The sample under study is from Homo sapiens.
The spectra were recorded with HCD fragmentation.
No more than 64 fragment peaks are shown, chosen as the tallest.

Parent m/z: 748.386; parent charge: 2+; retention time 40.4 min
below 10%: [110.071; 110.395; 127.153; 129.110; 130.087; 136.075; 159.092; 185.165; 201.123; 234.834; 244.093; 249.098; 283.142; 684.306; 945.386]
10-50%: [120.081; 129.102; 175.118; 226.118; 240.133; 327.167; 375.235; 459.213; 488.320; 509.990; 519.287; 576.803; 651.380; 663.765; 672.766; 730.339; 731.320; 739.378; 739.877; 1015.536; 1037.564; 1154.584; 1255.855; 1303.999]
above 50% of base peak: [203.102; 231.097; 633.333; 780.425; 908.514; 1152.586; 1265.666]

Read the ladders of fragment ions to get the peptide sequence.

The precursor at m/z 748.386, charge 2+, has a neutral mass of 1494.757 Da.

Reading from the C-terminal end, the y series starts at water plus a proton (19.018):
y1 175.118: +156.100 = R
y3 375.235: +200.117 = a gap that fits L/I + S, or T + V (order open)
y4 488.320: +113.085 = L/I
y5 651.380: +163.060 = Y
y6 780.425: +129.045 = E
y7 908.514: +128.089 = K
y8 1037.564: +129.050 = E
y9 1152.586: +115.022 = D
y10 1265.666: +113.080 = L/I
The whole peptide (MH+) lies 230.10 above the last y ion, matching a gap that fits E + T, or M + V (order open)

From the N-terminus, the b series, with one proton (1.007) as its origin:
b2 231.097: +230.090 = a gap that fits E + T, or M + V (order open)
b4 459.213: +228.116 = a gap that fits D + L/I, or E + V (order open)

Result: {230.090}LDEKEYL{200.117}R, incomplete where a mass is shown. Mass does not tell L from I, so L stands for either.

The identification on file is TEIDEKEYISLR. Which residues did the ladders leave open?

230.090 Da is TE, whose residues add up to 230.090.
200.117 Da is SL, whose residues add up to 200.116.
Whole peptide: calculated 1494.757 Da, measured 1494.757.

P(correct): 0.99
Assigned peaks: 175.118 (y1), 375.235 (y3), 488.320 (y4), 651.380 (y5), 780.425 (y6), 908.514 (y7), 1037.564 (y8), 519.287 (y8++), 1152.586 (y9), 576.803 (y9++), 1265.666 (y10), 633.333 (y10++), 231.097 (b2), 459.213 (b4), 203.102 (a2), 739.378 (precursor-H2O++), 739.877 (precursor-NH3++), 201.123 (internal-IS), 136.075 (immonium Y)